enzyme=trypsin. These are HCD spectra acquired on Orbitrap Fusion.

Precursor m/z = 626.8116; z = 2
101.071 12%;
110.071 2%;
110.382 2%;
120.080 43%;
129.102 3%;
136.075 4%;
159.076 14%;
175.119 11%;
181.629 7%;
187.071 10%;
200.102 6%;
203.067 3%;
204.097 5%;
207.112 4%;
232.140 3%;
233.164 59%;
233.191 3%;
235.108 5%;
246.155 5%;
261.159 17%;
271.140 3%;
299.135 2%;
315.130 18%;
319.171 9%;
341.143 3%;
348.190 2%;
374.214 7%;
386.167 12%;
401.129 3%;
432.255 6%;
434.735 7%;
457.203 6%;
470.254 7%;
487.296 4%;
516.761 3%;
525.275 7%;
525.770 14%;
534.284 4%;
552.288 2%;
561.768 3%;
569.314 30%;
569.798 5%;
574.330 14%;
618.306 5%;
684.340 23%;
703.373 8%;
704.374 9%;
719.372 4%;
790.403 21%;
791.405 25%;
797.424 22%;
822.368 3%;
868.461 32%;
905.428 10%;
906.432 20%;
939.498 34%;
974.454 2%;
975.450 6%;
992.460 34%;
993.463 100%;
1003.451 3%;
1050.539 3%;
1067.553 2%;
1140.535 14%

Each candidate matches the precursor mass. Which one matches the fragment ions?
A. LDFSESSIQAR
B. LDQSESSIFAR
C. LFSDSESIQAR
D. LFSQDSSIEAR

Answer: C, LFSDSESIQAR.

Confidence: confident, 99%
Identified fragments:
233.164	a2
120.080	Imm-F
992.460	y9
790.403	y7
261.159	b2
574.330	y5
101.071	Imm-Q
175.119	y1
905.428	y8
703.373	y6
374.214	y3
246.155	y2
487.296	y4
348.190	b3
974.454	y9-H2O